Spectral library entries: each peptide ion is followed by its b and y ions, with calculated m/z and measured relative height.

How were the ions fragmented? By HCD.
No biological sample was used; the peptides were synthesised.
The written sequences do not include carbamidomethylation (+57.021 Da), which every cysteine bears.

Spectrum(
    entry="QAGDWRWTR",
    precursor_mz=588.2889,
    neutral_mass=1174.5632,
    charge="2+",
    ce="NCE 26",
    peak_mz=[175.119, 200.103, 276.167, 372.151, 402.717, 462.246, 488.741, 804.426, 976.475, 1001.459],
    rel=[130, 20, 40, 50, 999, 40, 20, 90, 20, 70],
    label=["y1", "b2", "y2", "b4", "y5++", "y3", "y7++", "y5", "y7", "b8"]
)

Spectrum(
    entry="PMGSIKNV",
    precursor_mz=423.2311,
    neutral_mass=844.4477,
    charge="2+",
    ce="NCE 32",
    peak_mz=[118.086, 229.101, 232.129, 286.122, 307.670, 360.224, 364.692, 373.154, 473.308, 486.238, 560.340, 614.333, 617.362, 728.376, 748.402],
    rel=[240, 689, 490, 420, 30, 999, 190, 859, 150, 310, 80, 460, 669, 80, 629],
    label=["y1", "b2", "y2", "b3", "b6++", "y3", "b7++", "b4", "y4", "b5", "y5", "b6", "y6", "b7", "y7"]
)

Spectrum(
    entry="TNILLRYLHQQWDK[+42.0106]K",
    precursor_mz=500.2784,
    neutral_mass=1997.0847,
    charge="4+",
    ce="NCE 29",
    peak_mz=[147.113, 216.098, 317.218, 329.182, 432.245, 437.725, 481.921, 506.254, 519.616, 557.311, 595.005, 633.020, 644.328, 746.383, 778.920, 835.462, 874.442],
    rel=[90, 270, 539, 20, 120, 60, 60, 80, 380, 559, 999, 669, 20, 90, 90, 230, 70],
    label=["y1", "b2", "y2", "b3", "y3", "y6++", "y10+++", "y7++", "y11+++", "y12+++", "y13+++", "y14+++", "y9++", "y5", "y11++", "y12++", "y6"]
)

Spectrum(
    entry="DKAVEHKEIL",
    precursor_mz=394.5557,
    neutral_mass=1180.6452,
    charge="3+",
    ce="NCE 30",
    peak_mz=[132.102, 244.129, 245.186, 315.166, 320.195, 340.672, 384.716, 404.719, 414.235, 434.250, 469.241, 469.769, 502.324, 525.783, 639.382, 680.336, 768.425, 808.431, 937.474],
    rel=[999, 170, 80, 170, 150, 60, 70, 200, 150, 90, 470, 500, 160, 500, 170, 80, 70, 130, 50],
    label=["y1", "b2", "y2", "b3", "y5++", "b6++", "y6++", "b7++", "b4", "y7++", "b8++", "y8++", "y4", "b9++", "y5", "b6", "y6", "b7", "b8"]
)